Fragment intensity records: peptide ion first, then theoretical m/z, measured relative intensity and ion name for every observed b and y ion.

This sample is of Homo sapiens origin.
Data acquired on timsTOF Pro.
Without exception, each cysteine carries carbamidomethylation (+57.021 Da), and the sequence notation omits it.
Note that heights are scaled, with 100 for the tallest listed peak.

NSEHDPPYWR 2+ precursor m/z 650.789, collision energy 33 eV
468.184	75	b4
583.211	59	b5
621.314	31	y4
680.263	51	b6
718.367	100	y5
833.394	46	y6
940.380	34	b8
970.453	78	y7

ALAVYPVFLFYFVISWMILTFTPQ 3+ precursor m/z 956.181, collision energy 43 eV
244.129	63	y2
256.166	100	b3
345.177	87	y3
355.234	99	b4
518.297	47	b5
615.350	84	b6
706.377	13	y6
714.419	16	b7
861.487	15	b8
950.502	28	y8
974.571	15	b9
1136.581	28	y9
1431.771	17	b12

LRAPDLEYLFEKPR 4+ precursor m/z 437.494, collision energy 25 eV
270.192	20	b2
272.172	49	y2
277.158	22	b5++
338.692	58	y5++
341.230	100	b3
395.235	91	y6++
400.267	65	y3
476.766	16	y7++
529.309	53	y4
541.287	33	y8++
553.309	100	b5
597.830	28	y9++
666.393	20	b6
676.378	69	y5
789.462	32	y6
795.436	26	b7
952.525	19	y7
1081.568	30	y8